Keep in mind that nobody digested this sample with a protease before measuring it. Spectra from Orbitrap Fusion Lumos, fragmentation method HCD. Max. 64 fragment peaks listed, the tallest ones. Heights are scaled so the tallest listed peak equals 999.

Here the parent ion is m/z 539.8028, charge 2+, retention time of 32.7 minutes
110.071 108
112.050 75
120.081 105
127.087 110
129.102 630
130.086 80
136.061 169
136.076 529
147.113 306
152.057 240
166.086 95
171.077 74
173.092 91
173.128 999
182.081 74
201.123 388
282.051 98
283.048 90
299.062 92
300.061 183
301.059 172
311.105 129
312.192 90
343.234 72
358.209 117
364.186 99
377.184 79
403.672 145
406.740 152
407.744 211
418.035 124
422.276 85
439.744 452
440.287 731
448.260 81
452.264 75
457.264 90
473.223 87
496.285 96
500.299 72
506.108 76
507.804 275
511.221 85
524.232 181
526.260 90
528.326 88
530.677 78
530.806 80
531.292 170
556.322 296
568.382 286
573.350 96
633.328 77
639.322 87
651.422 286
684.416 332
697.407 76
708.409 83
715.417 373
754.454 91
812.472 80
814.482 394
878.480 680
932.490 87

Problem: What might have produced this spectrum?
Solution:
1) SLYM[+15.9949]KPPVK (near certain, 99%)

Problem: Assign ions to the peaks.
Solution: 129.102 [y1-H2O+], 130.086 [y1-NH3+], 136.076 [imm(Y)], 147.113 [y1+], 173.128 [a2+], 201.123 [b2+], 311.105 [internal YM[+15.9949]], 343.234 [y3+], 358.209 [y6++], 364.186 [b3+], 407.744 [y7-CH4SO++], 422.276 [y4-H2O+], 439.744 [y7++], 440.287 [y4+], 496.285 [y8++], 507.804 [parent-CH4SO++], 511.221 [b4+], 531.292 [parent-NH3++], 568.382 [y5+], 639.322 [b5+], 651.422 [y6-CH4SO+], 715.417 [y6+], 814.482 [y7-CH4SO+], 878.480 [y7+], 932.490 [b8+]